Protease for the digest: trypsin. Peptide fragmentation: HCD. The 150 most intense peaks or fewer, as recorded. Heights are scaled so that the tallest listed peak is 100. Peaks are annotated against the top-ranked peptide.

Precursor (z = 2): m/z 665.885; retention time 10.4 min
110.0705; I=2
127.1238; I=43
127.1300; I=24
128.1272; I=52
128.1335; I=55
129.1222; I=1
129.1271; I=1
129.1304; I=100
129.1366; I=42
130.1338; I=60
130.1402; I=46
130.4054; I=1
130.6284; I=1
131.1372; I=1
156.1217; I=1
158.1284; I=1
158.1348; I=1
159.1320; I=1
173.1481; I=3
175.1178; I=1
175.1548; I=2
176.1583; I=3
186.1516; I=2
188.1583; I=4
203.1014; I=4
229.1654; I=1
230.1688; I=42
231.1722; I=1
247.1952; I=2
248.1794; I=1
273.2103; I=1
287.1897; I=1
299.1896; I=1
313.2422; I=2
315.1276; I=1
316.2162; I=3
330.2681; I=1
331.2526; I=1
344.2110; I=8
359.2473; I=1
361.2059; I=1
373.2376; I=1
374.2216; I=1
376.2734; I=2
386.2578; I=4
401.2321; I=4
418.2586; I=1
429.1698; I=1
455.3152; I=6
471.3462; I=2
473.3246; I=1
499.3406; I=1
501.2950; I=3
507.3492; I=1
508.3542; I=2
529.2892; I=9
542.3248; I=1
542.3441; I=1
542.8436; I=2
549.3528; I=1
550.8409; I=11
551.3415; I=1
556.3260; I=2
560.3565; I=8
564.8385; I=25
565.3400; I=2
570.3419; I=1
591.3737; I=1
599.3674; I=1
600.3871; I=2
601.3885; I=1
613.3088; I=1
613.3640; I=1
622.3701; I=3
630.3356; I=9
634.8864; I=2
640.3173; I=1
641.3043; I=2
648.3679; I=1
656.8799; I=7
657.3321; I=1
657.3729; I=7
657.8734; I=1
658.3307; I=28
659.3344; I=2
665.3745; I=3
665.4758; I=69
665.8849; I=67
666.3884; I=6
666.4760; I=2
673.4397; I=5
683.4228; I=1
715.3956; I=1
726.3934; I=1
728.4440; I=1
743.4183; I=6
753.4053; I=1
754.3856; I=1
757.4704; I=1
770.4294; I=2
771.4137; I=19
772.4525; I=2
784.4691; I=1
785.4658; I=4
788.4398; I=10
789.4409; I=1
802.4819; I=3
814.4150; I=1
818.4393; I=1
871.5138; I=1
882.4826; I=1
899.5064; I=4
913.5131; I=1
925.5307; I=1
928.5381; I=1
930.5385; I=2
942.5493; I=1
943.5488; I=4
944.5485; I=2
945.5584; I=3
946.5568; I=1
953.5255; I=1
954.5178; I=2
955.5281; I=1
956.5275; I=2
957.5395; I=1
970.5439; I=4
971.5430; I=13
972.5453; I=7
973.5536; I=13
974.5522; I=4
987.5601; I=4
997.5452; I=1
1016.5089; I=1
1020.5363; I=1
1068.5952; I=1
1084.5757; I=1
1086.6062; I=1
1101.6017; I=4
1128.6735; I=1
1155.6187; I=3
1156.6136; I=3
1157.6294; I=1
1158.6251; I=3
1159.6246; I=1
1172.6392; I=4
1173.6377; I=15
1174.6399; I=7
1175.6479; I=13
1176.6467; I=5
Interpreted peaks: y2+ (203.1014) | y3+ (560.3565) | y4+ (673.4397) | y5+ (802.4819) | y6+ (930.5385) | y7+ (987.5601) | b1+ (344.2110) | b2+ (401.2321) | b3+ (529.2892) | b4+ (658.3307) | b5+ (771.4137) | b6+ (1128.6735) | b6++ (564.8385) | b7++ (613.3640) | y3-H2O+ (542.3441) | y5-H2O+ (784.4691) | y6-NH3+ (913.5131) | b4-H2O+ (640.3173) | b4-NH3+ (641.3043) | b5-H2O+ (753.4053) | b5-NH3+ (754.3856) | b6-NH3++ (556.3260) | a1+ (316.2162) | a2+ (373.2376) | a3+ (501.2950) | a4+ (630.3356) | a5+ (743.4183) | parent-H2O++ (656.8799) | parent-NH3++ (657.3729) | parent++ (665.8849) | internal GQE (315.1276) | internal K(tmt)P (455.3152) | internal IK(tmt) (471.3462) | internal EIK(tmt) (600.3871) | internal QEIK(tmt) (728.4440) | cleaved tag (230.1688) | reporter ion (127.1238) | reporter ion (127.1300) | reporter ion (128.1272) | reporter ion (128.1335) | reporter ion (129.1271) | reporter ion (129.1304) | reporter ion (129.1366) | reporter ion (130.1338) | reporter ion (130.1402) | reporter ion (131.1372) | cleaved tag M+1 (231.1722) | b6++ M+1 (565.3400) | internal EIK(tmt) M+1 (601.3885) | parent-NH3++ M+1 (657.8734) | b4+ M+1 (659.3344) | parent++ M+1 (666.3884)
ID: (tmt)-NGQEIK(tmt)PS
Estimated probability: 99%
Molecular formula: C52[13C]8H101N13[15N]2O18 | Share of listed intensity explained: 72% | Bonds covered: 7 of 7 | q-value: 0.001 | Neutral mass: 1329.755 Da | Cleavage: one end was not made by the enzyme